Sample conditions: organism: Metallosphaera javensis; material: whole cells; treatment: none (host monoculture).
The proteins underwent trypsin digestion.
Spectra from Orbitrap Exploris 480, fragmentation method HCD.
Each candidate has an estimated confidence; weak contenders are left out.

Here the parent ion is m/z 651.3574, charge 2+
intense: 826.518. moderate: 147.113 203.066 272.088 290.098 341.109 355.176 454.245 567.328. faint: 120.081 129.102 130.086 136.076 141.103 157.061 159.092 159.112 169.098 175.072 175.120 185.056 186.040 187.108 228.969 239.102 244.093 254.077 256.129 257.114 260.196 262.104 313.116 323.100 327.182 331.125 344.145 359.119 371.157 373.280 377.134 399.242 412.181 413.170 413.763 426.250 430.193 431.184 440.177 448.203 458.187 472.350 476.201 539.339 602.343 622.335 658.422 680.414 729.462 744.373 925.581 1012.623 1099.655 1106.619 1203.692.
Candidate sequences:
#1 SN(deam)SSVPAWVILK	0.95
Molecular formula: C60H96N14O18 | Calculated monoisotopic mass: 1300.7027 Da | Mass error: -1.9 ppm | Bond coverage: 10 of 11 | Observed mass: 1300.700 Da
Peak labels:
129.102	y1-H2O
130.086	y1-NH3
141.103	PA-CO internal
147.113	y1
159.092	imm W
159.112	SV-CO internal
169.098	PA internal
175.072	a2
185.056	b2-H2O
186.040	b2-NH3
187.108	SV internal
203.066	b2
260.196	y2
262.104	a3
272.088	b3-H2O
290.098	b3
355.176	PAW internal
359.119	b4-H2O
373.280	y3
377.134	b4
399.242	WVI internal
413.763	y7 2+
448.203	a5
454.245	VPAW internal
458.187	b5-H2O
472.350	y4
476.201	b5
567.328	PAWVI internal
658.422	y5
680.414	PAWVIL internal
729.462	y6
826.518	y7
925.581	y8
1012.623	y9
1099.655	y10